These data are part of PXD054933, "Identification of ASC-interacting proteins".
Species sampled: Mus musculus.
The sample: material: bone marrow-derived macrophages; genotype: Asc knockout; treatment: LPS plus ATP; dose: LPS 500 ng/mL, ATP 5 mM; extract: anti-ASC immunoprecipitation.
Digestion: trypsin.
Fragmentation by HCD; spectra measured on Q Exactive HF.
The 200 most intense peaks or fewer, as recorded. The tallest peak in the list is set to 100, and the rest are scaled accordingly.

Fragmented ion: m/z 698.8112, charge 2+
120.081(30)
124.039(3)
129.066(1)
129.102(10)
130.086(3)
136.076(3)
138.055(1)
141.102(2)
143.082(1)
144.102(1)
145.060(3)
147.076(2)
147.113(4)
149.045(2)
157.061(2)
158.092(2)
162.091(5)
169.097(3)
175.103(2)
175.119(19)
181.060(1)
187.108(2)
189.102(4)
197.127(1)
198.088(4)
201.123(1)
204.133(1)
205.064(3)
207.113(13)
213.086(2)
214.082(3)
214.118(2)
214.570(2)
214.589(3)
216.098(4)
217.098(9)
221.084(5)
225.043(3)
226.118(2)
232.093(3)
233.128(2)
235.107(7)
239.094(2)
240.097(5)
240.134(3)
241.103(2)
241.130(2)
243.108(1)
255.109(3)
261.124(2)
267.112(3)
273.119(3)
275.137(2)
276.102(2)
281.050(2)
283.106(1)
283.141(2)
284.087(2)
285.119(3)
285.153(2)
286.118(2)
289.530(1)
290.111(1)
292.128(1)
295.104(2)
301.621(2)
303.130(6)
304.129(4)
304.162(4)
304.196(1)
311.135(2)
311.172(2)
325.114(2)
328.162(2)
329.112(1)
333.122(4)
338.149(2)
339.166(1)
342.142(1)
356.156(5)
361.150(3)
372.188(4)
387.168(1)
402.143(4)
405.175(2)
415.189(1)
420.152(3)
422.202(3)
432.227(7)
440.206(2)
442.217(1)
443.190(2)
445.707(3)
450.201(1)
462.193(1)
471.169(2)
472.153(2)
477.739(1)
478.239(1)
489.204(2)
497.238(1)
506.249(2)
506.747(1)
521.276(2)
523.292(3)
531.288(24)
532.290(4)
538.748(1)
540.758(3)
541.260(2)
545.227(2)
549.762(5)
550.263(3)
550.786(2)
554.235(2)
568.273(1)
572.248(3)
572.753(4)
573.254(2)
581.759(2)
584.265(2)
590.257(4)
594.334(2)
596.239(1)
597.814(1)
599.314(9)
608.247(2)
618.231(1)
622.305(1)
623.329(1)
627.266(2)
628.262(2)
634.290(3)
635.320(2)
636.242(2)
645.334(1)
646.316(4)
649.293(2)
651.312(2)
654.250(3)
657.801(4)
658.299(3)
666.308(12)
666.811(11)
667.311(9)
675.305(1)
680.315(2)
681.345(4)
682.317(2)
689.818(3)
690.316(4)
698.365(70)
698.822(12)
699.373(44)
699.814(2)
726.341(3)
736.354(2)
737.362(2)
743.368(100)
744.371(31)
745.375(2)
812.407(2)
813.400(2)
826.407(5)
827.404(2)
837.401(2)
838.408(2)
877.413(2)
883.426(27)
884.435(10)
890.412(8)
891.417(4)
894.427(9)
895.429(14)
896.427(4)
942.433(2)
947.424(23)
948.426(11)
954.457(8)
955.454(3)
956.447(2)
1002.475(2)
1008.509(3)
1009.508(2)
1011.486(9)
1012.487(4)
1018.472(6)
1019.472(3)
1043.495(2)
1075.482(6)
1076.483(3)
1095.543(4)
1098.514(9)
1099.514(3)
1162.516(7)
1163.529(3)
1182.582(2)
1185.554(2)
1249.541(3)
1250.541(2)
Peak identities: 175.119 y1, 304.162 y2, 531.288 y4, 646.316 y5, 743.368 y6, 372.188 y6^2+, 890.412 y7, 445.707 y7^2+, 947.424 y8, 1018.472 y9, 1075.482 y10, 1162.516 y11, 581.759 y11^2+, 1249.541 y12, 235.107 b2, 450.201 b5, 654.250 b7, 158.092 y1-NH3, 415.189 y3-NH3, 726.341 y6-NH3, 826.407 y7-CH4SO, 883.426 y8-CH4SO, 954.457 y9-CH4SO, 1011.486 y10-CH4SO, 1098.514 y11-CH4SO, 549.762 y11-CH4SO^2+, 572.753 y11-H2O^2+, 1185.554 y12-CH4SO, 217.098 b2-H2O, 304.129 b3-H2O, 361.150 b4-H2O, 489.204 b6-H2O, 590.257 b7-CH4SO, 636.242 b7-H2O, 207.113 a2, 422.202 a5, 666.811 precursor-CH4SO^2+, 129.066 internal GA, 145.060 internal SG, 198.088 internal SGA-H2O, 205.064 internal GM(+15.99), 213.086 internal PD, 214.082 internal SSG-H2O, 216.098 internal SGA, 232.093 internal SSG, 273.119 internal SGAG, 276.102 internal AGM(+15.99), 303.130 internal SSGA, 333.122 internal GAGM(+15.99), 120.081 Imm-F, 532.290 y4 iso1, 550.263 y11-CH4SO^2+ iso1, 573.254 y11-H2O^2+ iso1, 667.311 precursor-CH4SO^2+ iso1, 744.371 y6 iso1, 745.375 y6 iso2, 827.404 y7-CH4SO iso1, 884.435 y8-CH4SO iso1, 891.417 y7 iso1, 948.426 y8 iso1, 955.454 y9-CH4SO iso1, 1012.487 y10-CH4SO iso1, 1019.472 y9 iso1, 1076.483 y10 iso1, 1099.514 y11-CH4SO iso1, 1250.541 y12 iso1
Best match: FSSGAGM(+15.99)PDVQER
Conf.: high, 99%
PTMs: oxidation on M7
Formula: C57H89N17O22S
Theoretical neutral mass: 1395.6089 Da
Cleavages seen: 11 of 12
Protein match: Inhibitor of nuclear factor kappa-B kinase subunit epsilon (Ikbke, Q9R0T8)
Position in protein: 479-491
Order taken from the database: V10-Q11
Likely interfering peptide: GGVSSIGTNTTTGSR, 2+, precursor 697.85. Ions: 214.118 b3, 736.354 y7, 837.401 y8, 894.427 y9